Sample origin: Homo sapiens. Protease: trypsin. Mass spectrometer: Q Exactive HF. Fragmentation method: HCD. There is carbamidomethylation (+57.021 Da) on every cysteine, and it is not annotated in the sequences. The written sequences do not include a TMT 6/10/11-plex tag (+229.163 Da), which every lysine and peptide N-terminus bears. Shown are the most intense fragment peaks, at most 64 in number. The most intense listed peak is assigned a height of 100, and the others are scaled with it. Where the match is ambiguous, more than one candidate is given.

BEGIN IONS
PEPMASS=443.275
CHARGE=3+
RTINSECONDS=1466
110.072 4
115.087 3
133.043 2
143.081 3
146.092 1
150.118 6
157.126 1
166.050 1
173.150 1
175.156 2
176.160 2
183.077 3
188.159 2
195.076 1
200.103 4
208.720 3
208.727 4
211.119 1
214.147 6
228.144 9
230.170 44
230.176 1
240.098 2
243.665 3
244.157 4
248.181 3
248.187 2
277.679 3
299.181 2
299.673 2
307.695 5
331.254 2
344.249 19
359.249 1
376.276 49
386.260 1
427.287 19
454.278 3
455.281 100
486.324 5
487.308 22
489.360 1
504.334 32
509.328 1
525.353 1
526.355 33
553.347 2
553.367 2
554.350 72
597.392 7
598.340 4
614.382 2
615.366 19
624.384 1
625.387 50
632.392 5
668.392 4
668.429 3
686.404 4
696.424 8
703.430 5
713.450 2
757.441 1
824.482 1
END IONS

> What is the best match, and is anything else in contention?
1. PQVAAQQK	0.99

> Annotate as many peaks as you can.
{"internal-AA-CO": 115.087, "internal-AA": 143.081, "internal-AQ": 200.103, "tag ion": 230.170, "y2-NH3 2+": 244.157, "y1-NH3": 359.249, "y1": 376.276, "a2": 427.287, "b2": 455.281, "y2-H2O": 486.324, "y2-NH3": 487.308, "y2": 504.334, "a3": 526.355, "b3": 554.350, "a4": 597.392, "y3-H2O": 614.382, "y3-NH3": 615.366, "b4": 625.387, "y3": 632.392, "a5": 668.429, "y4-NH3": 686.404, "b5": 696.424, "y4": 703.430, "y5-NH3": 757.441, "b6": 824.482}